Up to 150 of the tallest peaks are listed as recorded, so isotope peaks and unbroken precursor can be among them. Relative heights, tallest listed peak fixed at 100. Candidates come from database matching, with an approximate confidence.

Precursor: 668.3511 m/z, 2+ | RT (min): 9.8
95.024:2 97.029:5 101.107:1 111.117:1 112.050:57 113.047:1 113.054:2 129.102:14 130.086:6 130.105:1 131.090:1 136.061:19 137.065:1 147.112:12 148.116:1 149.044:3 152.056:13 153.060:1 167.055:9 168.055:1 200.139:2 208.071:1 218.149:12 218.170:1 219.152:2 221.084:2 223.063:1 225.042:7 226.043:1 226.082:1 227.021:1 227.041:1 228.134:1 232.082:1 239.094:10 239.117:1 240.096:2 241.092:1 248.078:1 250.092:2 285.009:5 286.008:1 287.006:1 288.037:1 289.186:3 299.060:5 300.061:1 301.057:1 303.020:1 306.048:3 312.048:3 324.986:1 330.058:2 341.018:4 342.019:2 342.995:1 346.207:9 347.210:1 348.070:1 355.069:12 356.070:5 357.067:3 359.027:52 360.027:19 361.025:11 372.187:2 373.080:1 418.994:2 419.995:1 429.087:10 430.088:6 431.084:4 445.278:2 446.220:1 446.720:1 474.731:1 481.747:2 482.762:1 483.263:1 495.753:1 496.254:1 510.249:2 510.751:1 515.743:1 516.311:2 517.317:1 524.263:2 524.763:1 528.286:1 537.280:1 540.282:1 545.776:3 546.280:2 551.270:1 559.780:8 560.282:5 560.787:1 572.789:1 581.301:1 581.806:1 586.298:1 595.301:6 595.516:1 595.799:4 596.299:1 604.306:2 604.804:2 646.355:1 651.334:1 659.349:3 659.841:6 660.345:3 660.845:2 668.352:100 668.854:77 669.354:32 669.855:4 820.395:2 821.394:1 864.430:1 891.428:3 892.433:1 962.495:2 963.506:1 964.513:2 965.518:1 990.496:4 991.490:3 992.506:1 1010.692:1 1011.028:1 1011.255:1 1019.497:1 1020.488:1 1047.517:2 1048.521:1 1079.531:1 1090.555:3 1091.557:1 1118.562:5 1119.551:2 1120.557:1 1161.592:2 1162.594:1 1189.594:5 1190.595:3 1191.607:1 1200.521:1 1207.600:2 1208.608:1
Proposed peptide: KQDRYEAVGAAK
Est. probability: 0.90
Other candidates: none close
Modified residues: none
Calculated mass: 1334.6943 Da
Share of listed intensity explained: 53%
Protein: Polyribonucleotide nucleotidyltransferase (pnp, B8GWZ0)
Observed mass: 1334.688 Da
Assignments:
| m/z | ion |
|---|---|
| 101.107 | a1 |
| 129.102 | y1-H2O |
| 130.086 | y1-NH3 |
| 130.105 | y1-H2O isotope |
| 131.090 | y1-NH3 isotope |
| 147.112 | y1 |
| 148.116 | y1 isotope |
| 200.139 | y2-H2O |
| 218.149 | y2 |
| 219.152 | y2 isotope |
| 228.134 | internal AVG |
| 289.186 | y3 |
| 346.207 | y4 |
| 347.210 | y4 isotope |
| 372.187 | b3 |
| 445.278 | y5 |
| 446.220 | b7 2+ |
| 446.720 | b7 2+ isotope |
| 482.762 | y9 2+ |
| 483.263 | y9 2+ isotope |
| 495.753 | b8 2+ |
| 496.254 | b8 2+ isotope |
| 516.311 | y6 |
| 517.317 | y6 isotope |
| 524.263 | b9 2+ |
| 524.763 | b9 2+ isotope |
| 528.286 | b4 |
| 551.270 | b10-NH3 2+ |
| 559.780 | b10 2+ |
| 560.282 | b10 2+ isotope |
| 560.787 | b10 2+ 2nd isotope |
| 586.298 | b11-H2O 2+ |
| 595.301 | b11 2+ |
| 595.799 | b11 2+ isotope |
| 596.299 | b11 2+ 2nd isotope |
| 604.306 | y11 2+ |
| 604.804 | y11 2+ isotope |
| 659.349 | precursor-H2O 2+ |
| 659.841 | precursor-NH3 2+ |
| 660.345 | precursor-NH3 2+ isotope |
| 660.845 | precursor-NH3 2+ 2nd isotope |
| 668.352 | precursor 2+ |
| 668.854 | precursor 2+ isotope |
| 669.354 | precursor 2+ 2nd isotope |
| 669.855 | precursor 2+ 3rd isotope |
| 820.395 | b6 |
| 821.394 | b6 isotope |
| 891.428 | b7 |
| 892.433 | b7 isotope |
| 964.513 | y9 |
| 965.518 | y9 isotope |
| 990.496 | b8 |
| 1047.517 | b9 |
| 1048.521 | b9 isotope |
| 1090.555 | a10 |
| 1091.557 | a10 isotope |
| 1118.562 | b10 |
| 1161.592 | a11 |
| 1162.594 | a11 isotope |
| 1189.594 | b11 |
| 1190.595 | b11 isotope |
| 1191.607 | b11 2nd isotope |
| 1207.600 | y11 |
| 1208.608 | y11 isotope |

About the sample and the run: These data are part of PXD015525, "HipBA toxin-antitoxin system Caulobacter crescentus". The material is from Caulobacter vibrioides NA1000. Cells lysed by pressure disruption, TCA/acetone protein precipitation, Lys-C/trypsin digestion, SCX fractionation, Fe-IMAC phosphopeptide enrichment; nano-LC C18 reversed phase, Q Exactive data-dependent MS/MS, positive mode. Recorded for this sample: strain: NA1000; material: cells; genotype: wild type; time: exponential phase; medium: PYE; extract: SCX fraction, IMAC phosphopeptide enrichment. The digesting enzyme was trypsin. Run on Q Exactive, fragmented with HCD.